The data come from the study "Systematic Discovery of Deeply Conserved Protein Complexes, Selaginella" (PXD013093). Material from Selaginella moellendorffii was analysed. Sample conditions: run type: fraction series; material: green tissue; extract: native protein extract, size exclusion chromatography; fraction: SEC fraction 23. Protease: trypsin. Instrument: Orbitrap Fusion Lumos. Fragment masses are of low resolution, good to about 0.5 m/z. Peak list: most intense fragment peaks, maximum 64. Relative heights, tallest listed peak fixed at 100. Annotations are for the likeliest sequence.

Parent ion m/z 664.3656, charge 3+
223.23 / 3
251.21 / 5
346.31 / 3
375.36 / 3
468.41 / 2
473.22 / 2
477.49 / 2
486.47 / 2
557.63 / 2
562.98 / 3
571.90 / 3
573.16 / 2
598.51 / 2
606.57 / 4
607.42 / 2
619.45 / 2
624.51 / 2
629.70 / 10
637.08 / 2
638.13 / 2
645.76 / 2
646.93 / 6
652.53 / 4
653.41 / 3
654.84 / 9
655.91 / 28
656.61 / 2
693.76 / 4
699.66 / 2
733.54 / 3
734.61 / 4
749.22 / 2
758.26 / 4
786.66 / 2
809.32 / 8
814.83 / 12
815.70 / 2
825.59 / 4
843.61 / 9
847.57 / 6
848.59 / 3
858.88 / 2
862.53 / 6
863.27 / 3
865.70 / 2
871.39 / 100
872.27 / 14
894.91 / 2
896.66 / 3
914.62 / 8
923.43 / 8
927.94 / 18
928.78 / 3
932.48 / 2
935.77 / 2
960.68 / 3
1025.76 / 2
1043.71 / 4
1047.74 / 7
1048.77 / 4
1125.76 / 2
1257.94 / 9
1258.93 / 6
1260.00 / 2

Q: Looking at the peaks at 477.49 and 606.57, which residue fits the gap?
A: The spacing of 129.08 matches glutamate (E), whose residue mass is 129.04.

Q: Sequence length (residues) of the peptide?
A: Its length is 17 residues.

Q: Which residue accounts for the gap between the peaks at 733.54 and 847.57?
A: They sit 114.03 apart, and that matches asparagine (N) (residue mass 114.04).

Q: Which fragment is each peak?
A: [(375.36, "y(3) +LDK"), (619.45, "y(5) +ED"), (733.54, "y(6) +N"), (847.57, "y(7) +N"), (960.68, "y(8) +L"), (1047.74, "y(9) +S"), (1257.94, "y(11) +PL"), (629.70, "y(11)^2"), (693.76, "y(12)^2 +K"), (758.26, "y(13)^2 +E"), (814.83, "y(14)^2 +L"), (871.39, "y(15)^2 +L"), (927.94, "y(16)^2 +I"), (251.21, "b(2) +HI"), (477.49, "b(4) +LL"), (606.57, "b(5) +E"), (734.61, "b(6) +K"), (809.32, "b(14)^2"), (865.70, "b(15)^2 +L"), (923.43, "b(16)^2 +D"), (346.31, "b(3)-H2O"), (223.23, "a(2)"), (607.42, "b(5) iso1"), (848.59, "y(7) iso1"), (1048.77, "y(9) iso1")]

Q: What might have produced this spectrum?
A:
#1 HILLEKPLSLNNEDLDK (prob. 99%)

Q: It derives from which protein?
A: Gfo/Idh/MocA-like oxidoreductase N-terminal domain-containing protein (SELMODRAFT_440098, D8RA34), residues 982 to 998; number of other genes with the same peptide: 1.

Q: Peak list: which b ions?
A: b2, b4, b5, b6, b14, b15 and b16.

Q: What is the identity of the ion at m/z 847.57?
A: That's y(7) at m/z 847.57, in other words the last 7 residues (NNEDLDK), charge 1+.